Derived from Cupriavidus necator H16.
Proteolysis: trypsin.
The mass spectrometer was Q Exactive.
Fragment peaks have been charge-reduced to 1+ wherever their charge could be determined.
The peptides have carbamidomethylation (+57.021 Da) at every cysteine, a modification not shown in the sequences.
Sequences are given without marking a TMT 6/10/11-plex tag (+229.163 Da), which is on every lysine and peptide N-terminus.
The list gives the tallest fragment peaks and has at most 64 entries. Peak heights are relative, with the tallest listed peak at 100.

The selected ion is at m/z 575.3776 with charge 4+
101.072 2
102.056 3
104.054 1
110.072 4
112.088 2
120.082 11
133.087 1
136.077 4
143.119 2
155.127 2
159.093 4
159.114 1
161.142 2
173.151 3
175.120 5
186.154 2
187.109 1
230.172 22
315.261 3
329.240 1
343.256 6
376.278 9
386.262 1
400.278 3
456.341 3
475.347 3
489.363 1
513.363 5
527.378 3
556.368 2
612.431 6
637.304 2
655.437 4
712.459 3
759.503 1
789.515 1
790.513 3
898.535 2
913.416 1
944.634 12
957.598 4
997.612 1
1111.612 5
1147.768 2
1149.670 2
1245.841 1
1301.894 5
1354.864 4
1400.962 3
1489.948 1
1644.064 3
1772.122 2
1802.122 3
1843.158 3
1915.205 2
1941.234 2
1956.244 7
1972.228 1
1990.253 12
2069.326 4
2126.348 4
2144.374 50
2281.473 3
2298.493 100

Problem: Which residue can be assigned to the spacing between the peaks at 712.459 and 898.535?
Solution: The two peaks differ by 186.076; this matches tryptophan (W), residue mass 186.079.

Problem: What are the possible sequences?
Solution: ILAQGWVKPNKK
Match confidence: 99%

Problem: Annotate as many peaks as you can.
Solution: 376.28 (y1); 944.63 (y4); 1301.89 (y5); 1400.96 (y6); 1644.06 (y8); 1772.12 (y9); 1843.16 (y10); 1956.24 (y11); 343.26 (b1); 456.34 (b2); 527.38 (b3); 655.44 (b4); 712.46 (b5); 898.54 (b6); 997.61 (b7); 1354.86 (b8); 315.26 (a1); 2298.49 (p); 101.07 (imm. Q); 159.09 (imm. W); 230.17 (tag ion)

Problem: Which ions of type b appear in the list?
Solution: b1, b2, b3, b4, b5, b6, b7 and b8.

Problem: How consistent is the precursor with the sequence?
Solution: Calculated m/z 575.3762 implies an error of +2.4 ppm.

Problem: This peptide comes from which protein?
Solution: DNA topoisomerase (topB, Q0K5G1), residues 364 to 375.